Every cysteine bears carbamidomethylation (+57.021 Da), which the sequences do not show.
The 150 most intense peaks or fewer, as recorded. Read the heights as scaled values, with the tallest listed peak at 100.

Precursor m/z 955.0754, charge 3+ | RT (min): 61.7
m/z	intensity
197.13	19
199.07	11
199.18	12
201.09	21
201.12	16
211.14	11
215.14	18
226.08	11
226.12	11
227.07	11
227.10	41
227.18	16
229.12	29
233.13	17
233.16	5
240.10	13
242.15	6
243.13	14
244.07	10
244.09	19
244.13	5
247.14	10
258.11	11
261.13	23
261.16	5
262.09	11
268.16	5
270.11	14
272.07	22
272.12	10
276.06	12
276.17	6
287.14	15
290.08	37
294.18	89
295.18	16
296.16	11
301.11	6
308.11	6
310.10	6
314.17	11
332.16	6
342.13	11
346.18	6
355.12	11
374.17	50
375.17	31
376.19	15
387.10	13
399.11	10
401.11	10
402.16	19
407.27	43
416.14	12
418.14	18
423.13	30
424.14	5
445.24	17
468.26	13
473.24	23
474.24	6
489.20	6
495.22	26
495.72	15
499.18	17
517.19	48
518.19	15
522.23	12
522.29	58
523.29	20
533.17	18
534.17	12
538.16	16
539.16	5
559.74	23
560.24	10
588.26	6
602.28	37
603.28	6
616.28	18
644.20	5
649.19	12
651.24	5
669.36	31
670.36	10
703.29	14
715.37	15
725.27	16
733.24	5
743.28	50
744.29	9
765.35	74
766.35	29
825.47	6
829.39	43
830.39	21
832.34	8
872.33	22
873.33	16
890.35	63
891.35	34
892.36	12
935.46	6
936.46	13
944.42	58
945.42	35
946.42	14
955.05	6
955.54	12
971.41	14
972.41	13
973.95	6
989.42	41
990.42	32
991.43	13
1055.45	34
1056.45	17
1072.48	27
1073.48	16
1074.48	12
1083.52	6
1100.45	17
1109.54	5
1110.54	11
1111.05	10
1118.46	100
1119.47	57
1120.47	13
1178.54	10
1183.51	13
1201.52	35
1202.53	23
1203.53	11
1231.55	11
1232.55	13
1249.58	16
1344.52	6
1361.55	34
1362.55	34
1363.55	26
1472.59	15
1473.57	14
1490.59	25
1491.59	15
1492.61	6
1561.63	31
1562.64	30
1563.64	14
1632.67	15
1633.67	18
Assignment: TGQDDPEFVEIAAECEQDCFDLFK
Certainty: very high
Other contenders: none
Mods: only the fixed ones; Formula: C123H179N29O46S2; Precursor error: +1.5 ppm; Backbone bonds with an ion: 19 of 23; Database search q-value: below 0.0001; From protein: ribonucleoside-diphosphate reductase (nrdB, B6EN44); Protein positions: 255-278; Species: Aliivibrio salmonicida; Observed mass: 2862.204 Da; Residues whose order the peaks leave open: T1-Q3, P6-E7, F23-K24
Peak identities: y2 (294.18) | y3 (407.27) | y4 (522.29) | y5 (669.36) | y6 (829.39) | y7 (944.42) | y8 (1072.48) | y9 (1201.52) | y10 (1361.55) | y11 (1490.59) | y12 (1561.63) | y13 (1632.67) | b3 (287.14) | b4 (402.16) | b5 (517.19) | b7 (743.28) | b8 (890.35) | b9 (989.42) | b10 (1118.46) | b11 (1231.55) | y2-H2O (276.17) | y8-NH3 (1055.45) | y9-H2O (1183.51) | y10-NH3 (1344.52) | y11-H2O (1472.59) | b3-NH3 (270.11) | b5-H2O (499.18) | b7-H2O (725.27) | b8-H2O (872.33) | b9-H2O (971.41) | b10-H2O (1100.45) | AE internal (201.09) | VE-CO internal (201.12) | EI-CO internal (215.14) | PE internal (227.10) | VE internal (229.12) | LF-CO internal (233.16) | EQ-H2O internal (240.10) | EI internal (243.13) | QD internal (244.09) | FV internal (247.14) | EQ internal (258.11) | LF internal (261.16) | EC-CO internal (262.09) | EC-H2O internal (272.07) | AAE internal (272.12) | DC internal (276.06) | EC internal (290.08) | EIA-H2O internal (296.16) | GQD internal (301.11) | CF internal (308.11) | EIA internal (314.17) | DPE internal (342.13) | PEF internal (374.17) | EFV internal (376.19) | GQDD internal (416.14) | CEQ internal (418.14) | DCF internal (423.13) | PEFV internal (473.24) | DPEF internal (489.20) | CEQD internal (533.17) | DCFD internal (538.16) | PEFVE internal (602.28) | PEFVEI internal (715.37) | y2 iso1 (295.18) | DCF internal iso1 (424.14) | PEFV internal iso1 (474.24) | b5 iso1 (518.19) | y4 iso1 (523.29) | CEQD internal iso1 (534.17) | DCFD internal iso1 (539.16) | PEFVE internal iso1 (603.28) | y5 iso1 (670.36) | b7 iso1 (744.29) | y6 iso1 (830.39) | b8-H2O iso1 (873.33) | b8 iso1 (891.35) | b8 iso2 (892.36) | y7 iso1 (945.42) | y7 iso2 (946.42) | b9-H2O iso1 (972.41) | b9 iso1 (990.42) | b9 iso2 (991.43) | y8-NH3 iso1 (1056.45) | y8 iso1 (1073.48) | y8 iso2 (1074.48) | b10 iso1 (1119.47) | b10 iso2 (1120.47) | y9 iso1 (1202.53) | y9 iso2 (1203.53) | b11 iso1 (1232.55) | y10 iso1 (1362.55) | y10 iso2 (1363.55) | y11 iso1 (1491.59) | y12 iso1 (1562.64) | y12 iso2 (1563.64) | y13 iso1 (1633.67)

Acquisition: The material is from Aliivibrio salmonicida LFI1238. The sample: strain: LFI1238; medium: minimal medium with 1% beta-chitin as sole carbon source; time: mid-exponential phase. The protease here was trypsin. Acquisition details: instrument Q Exactive, fragmentation HCD.